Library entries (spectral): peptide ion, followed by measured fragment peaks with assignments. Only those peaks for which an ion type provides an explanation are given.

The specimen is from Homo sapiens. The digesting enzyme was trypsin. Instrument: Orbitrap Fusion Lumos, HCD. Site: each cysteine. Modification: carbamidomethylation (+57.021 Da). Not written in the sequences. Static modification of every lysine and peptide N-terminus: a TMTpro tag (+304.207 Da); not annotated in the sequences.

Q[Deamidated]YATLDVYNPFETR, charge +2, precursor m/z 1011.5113
136.076  212 immonium Y
175.119  345 y1
276.166  562 y2
305.214  233 intact tag
406.262  139 a1
434.257  628 b1
597.320  313 b2
649.329  356 y5
668.357  488 b3
769.408  229 b4
997.516  630 b6
1025.504  999 y8
1096.582  243 b7
1140.530  351 y9
1253.612  141 y10
1254.616  161 y10 iso1
1354.660  267 y11
1425.698  426 y12
1588.761  398 y13
Probability: 99%

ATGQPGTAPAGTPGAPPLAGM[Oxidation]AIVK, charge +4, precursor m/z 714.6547
141.102  43 internal AP-28
155.081  51 internal PG
169.097  42 internal AP
205.064  28 internal GM[Oxidation]
226.118  98 internal QP
238.118  313 internal PGT-18
256.129  78 internal PGT
276.101  62 internal AGM[Oxidation]
283.140  26 internal GQP
308.197  62 internal PPL
327.166  141 internal PGTA
376.252  66 b1
379.234  90 internal APPL
436.255  57 internal PPLAG
451.320  410 y1
477.299  58 b2
533.308  31 internal PGAPPL
534.320  79 b3
550.389  636 y2
583.290  57 internal PPLAGM[Oxidation]
626.901  146 y10-64^2+
634.384  92 a4
658.900  247 y10^2+
662.379  999 b4
663.473  173 y3
734.510  99 y4
739.458  46 y13-64^2+
771.455  92 y13^2+
816.453  42 b6
874.569  46 y6-64
899.490  35 b7-18
917.500  136 b7
938.565  64 y6
945.604  31 y7-64
960.542  33 a8
970.526  95 b8-18
988.537  320 b8
1009.602  31 y7
1219.740  35 y9
1252.792  49 y10-64
1316.791  68 y10
1521.795  29 b15-18
Probability: 99%

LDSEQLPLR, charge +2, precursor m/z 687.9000
158.092  25 y1-17
175.119  292 y1
271.176  30 y2-17
305.215  54 intact tag
368.229  363 y3-17
385.256  225 y3
390.304  65 a1
418.299  129 b1
481.313  44 y4-17
498.340  100 y4
533.326  318 b2
620.358  68 b3
626.398  280 y5
678.894  66 precursor-18^2+
721.406  34 a4
749.401  236 b4
755.440  29 y6
842.473  999 y7
849.464  60 a5
877.459  459 b5
940.472  39 y8-17
957.499  263 y8
962.547  64 a6
972.531  20 b6-18
990.542  341 b6
Probability: 99%

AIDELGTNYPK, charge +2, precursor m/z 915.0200
136.076  23 immonium Y
305.214  107 intact tag
348.257  61 a1
376.252  269 b1
451.320  118 y1
461.341  29 a2
489.336  158 b2
548.374  999 y2
604.363  307 b3
693.427  20 y3-18
705.411  44 a4
711.437  200 y3
733.406  309 b4
818.495  50 a5
825.479  102 y4
846.490  267 b5
903.512  121 b6
906.014  82 precursor-18^2+
926.527  65 y5
976.563  33 a7
983.549  231 y6
986.549  38 b7-18
1004.559  109 b7
1090.608  39 a8
1096.632  73 y7
1100.591  57 b8-18
1118.601  346 b8
1207.665  26 y8-18
1225.676  107 y8
1253.670  136 a9
1263.657  32 b9-18
1281.665  318 b9
1340.701  77 y9
1453.786  66 y10
Probability: 99%

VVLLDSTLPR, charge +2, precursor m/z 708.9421
175.119  60 y1
255.145  250 y2-17
272.172  162 y2
305.215  164 intact tag
376.288  124 a1
404.283  359 b1
503.352  190 b2
573.335  999 y5
616.436  182 b3
688.362  58 y6
699.935  73 precursor-18^2+
729.520  87 b4
801.446  83 y7
844.546  267 b5
914.530  158 y8
1013.598  370 y9
1032.625  77 b7
Probability: 99%